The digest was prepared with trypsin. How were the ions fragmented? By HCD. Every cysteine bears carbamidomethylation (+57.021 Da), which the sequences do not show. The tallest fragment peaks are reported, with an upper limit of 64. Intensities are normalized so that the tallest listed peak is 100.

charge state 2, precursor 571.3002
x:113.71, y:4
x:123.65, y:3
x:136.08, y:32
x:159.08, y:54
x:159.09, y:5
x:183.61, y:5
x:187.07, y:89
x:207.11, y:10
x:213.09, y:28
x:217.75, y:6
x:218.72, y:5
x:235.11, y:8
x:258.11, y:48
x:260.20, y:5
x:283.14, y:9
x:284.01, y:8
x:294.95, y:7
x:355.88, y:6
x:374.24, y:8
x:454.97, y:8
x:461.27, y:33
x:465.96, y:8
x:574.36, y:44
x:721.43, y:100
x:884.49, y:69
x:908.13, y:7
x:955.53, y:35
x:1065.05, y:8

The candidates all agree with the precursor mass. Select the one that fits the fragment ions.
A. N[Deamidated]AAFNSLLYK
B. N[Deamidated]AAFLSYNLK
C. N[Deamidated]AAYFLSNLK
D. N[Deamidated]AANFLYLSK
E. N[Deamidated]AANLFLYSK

Answer: C
How many b and y ions does each candidate match? 4 for A, 6 for B, 9 for C, 4 for D and 4 for E.

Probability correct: 99%
Assignments:
  260.20 y2
  374.24 y3
  461.27 y4
  574.36 y5
  721.43 y6
  884.49 y7
  955.53 y8
  187.07 b2
  258.11 b3
  159.08 a2
  207.11 AY-CO internal
  235.11 AY internal
  136.08 imm Y